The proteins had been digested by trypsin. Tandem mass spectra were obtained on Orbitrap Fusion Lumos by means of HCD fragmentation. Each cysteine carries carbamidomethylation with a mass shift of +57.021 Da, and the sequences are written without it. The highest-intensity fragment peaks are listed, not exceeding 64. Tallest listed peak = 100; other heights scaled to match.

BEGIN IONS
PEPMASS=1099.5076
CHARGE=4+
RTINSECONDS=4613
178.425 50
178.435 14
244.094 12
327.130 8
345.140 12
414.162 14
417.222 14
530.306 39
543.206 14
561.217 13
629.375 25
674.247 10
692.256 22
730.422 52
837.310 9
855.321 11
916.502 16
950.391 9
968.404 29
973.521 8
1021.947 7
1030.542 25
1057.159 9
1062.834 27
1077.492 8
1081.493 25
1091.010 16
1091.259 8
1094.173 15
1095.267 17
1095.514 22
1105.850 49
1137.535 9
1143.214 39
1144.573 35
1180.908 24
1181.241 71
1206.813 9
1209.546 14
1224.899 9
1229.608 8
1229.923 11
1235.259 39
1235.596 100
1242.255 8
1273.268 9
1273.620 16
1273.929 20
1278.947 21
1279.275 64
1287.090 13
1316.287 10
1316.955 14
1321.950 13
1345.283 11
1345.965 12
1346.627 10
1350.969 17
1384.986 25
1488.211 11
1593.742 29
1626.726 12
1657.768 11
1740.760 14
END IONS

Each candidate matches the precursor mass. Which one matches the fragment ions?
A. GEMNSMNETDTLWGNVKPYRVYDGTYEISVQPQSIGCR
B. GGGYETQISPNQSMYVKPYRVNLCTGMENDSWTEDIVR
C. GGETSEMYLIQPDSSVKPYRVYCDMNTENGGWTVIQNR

The answer is GGETSEMYLIQPDSSVKPYRVYCDMNTENGGWTVIQNR, option C. How many b and y ions does each candidate match? 1 for A, 1 for B and 26 for C.

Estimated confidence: 0.99
Assigned peaks:
244.094  b3
327.130  b4-18
345.140  b4
414.162  b5-18
417.222  y3
530.306  y4
543.206  b6-18
561.217  b6
629.375  y5
674.247  b7-18
692.256  b7
730.422  y6
837.310  b8-18
855.321  b8
916.502  y7
950.391  b9-18
968.404  b9
973.521  y8
1030.542  y9
1062.834  y27(3+)
1081.493  b10
1143.214  y29(3+)
1180.908  y30(3+)
1181.241  y30(3+) 13C
1209.546  b11
1235.259  y31(3+)
1235.596  y31(3+) 13C
1273.620  y11
1278.947  y32(3+)
1279.275  y32(3+) 13C
1287.090  y21(2+)
1321.950  y33(3+)
1350.969  y34(3+)
1593.742  y27(2+)
1657.768  y28(2+)